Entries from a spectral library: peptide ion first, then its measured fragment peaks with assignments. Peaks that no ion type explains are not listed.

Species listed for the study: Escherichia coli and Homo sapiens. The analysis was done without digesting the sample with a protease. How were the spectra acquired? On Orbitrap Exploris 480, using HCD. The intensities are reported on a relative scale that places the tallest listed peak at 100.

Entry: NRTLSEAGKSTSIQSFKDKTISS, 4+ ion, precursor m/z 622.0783
120.081 37 "imm F"
175.072 29 "y2-H2O"
186.124 36 "internal GK"
193.082 84 "y2"
201.124 14 "internal LS"
485.283 24 "b4"
522.774 18 "b10++"
572.317 25 "b5"
573.307 15 "b11++"
595.655 17 "y17+++"
607.811 26 "b12-H2O++"
616.816 39 "b12++"
617.584 42 "precursor-H2O++++"
650.340 22 "y6"
664.352 17 "b13-H2O++"
673.363 43 "b13++"
693.701 14 "b19+++"
701.359 100 "b6"
712.373 13 "y13-H2O++"
721.377 26 "y13++"
727.383 40 "b20+++"
744.404 14 "a7"
764.897 33 "y14++"
765.080 20 "b21+++"
765.405 59 "y14++ isotope"
772.396 73 "b7"
778.432 30 "y7"
829.417 76 "b8"
857.452 13 "y16++"
907.482 17 "y8-H2O"
925.495 14 "y8"
957.515 15 "b9"
1012.527 28 "y9"
How sure: near certain, 99%

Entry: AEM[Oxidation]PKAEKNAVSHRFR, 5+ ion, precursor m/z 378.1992
110.071 46 "imm H"
173.092 34 "a2"
175.119 10 "y1"
201.087 11 "b2"
351.694 49 "y5++"
372.218 10 "y9+++"
401.230 49 "y6++"
426.238 13 "internal PKAE"
436.746 71 "y7++"
438.907 18 "y11+++"
481.606 9 "y12+++"
481.941 11 "y12+++ isotope"
485.253 15 "y8-NH3++"
493.767 100 "y8++"
513.956 91 "y13+++"
554.331 10 "internal PKAEK"
557.816 22 "y9++"
657.851 51 "y11++"
721.900 16 "y12++"
How sure: near certain, 99%

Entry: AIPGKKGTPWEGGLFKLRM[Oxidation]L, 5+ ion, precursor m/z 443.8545
120.081 26 "imm F"
132.102 6 "y1"
157.134 100 "a2"
159.092 11 "imm W"
185.128 23 "b2"
186.124 5 "internal GK"
228.134 6 "internal GGL"
256.145 6 "internal PW-CO"
276.170 6 "internal FK"
283.176 6 "internal PGK"
284.140 7 "internal PW"
371.241 5 "y3-CH4SO"
403.737 7 "y6-NH3++"
412.247 11 "y6++"
435.240 8 "y3"
484.326 13 "y4-CH4SO"
493.809 19 "y9-CH4SO++"
497.299 7 "y8++"
525.810 38 "y9++"
548.324 16 "y4"
558.333 11 "y10-CH4SO++"
569.342 14 "internal PGKKGT"
581.327 13 "y10-H2O++"
590.333 20 "y10++"
676.419 13 "y5"
683.374 8 "y11++"
731.895 5 "y12++"
759.493 10 "y6-CH4SO"
823.482 10 "y6"
How sure: near certain, 99%